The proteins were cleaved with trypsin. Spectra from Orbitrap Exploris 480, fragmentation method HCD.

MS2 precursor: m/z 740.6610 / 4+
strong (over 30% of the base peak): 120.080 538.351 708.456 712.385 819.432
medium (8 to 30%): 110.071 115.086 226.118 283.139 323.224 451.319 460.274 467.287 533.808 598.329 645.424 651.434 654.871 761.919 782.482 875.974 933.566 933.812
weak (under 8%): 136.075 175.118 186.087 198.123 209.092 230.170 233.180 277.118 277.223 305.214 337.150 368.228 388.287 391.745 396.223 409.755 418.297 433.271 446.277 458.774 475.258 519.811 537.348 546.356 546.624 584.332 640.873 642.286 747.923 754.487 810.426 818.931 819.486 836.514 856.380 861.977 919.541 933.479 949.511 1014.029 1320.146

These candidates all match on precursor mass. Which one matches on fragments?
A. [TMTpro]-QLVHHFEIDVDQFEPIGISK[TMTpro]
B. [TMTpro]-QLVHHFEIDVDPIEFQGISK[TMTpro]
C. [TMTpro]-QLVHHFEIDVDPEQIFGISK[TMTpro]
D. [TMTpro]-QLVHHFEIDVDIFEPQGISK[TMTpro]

The answer is D. The number of matched b and y ions is 19 for A, 20 for B, 19 for C and 25 for D.

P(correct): 0.99
Peak labels:
- 819.432: b11 2+
- 538.351: y2
- 712.385: b9 2+
- 120.080: Imm-F
- 708.456: y4
- 598.329: b7 2+
- 226.118: internal PQ
- 451.319: y1
- 782.482: b4
- 467.287: y6 2+
- 283.139: internal PQG
- 875.974: b12 2+
- 933.566: y6
- 654.871: b8 2+
- 110.071: Imm-H
- 645.424: b3
- 460.274: b5 2+
- 533.808: b6 2+
- 761.919: b10 2+
- 651.434: y3
- 919.541: b5
- 198.123: internal PQ-CO
- 305.214: whole tag
- 546.356: b2
- 810.426: b11-H2O 2+
- 458.774: y6-NH3 2+
- 819.486: y5-NH3
- 1014.029: b14 2+
- 949.511: b13 2+
- 277.118: internal FE
- 836.514: y5
- 475.258: b9 3+
- 409.755: y5-H2O 2+
- 433.271: b1
- 396.223: internal PQGI
- 186.087: internal QG
- 754.487: a4
- 546.624: b11 3+
- 391.745: b4 2+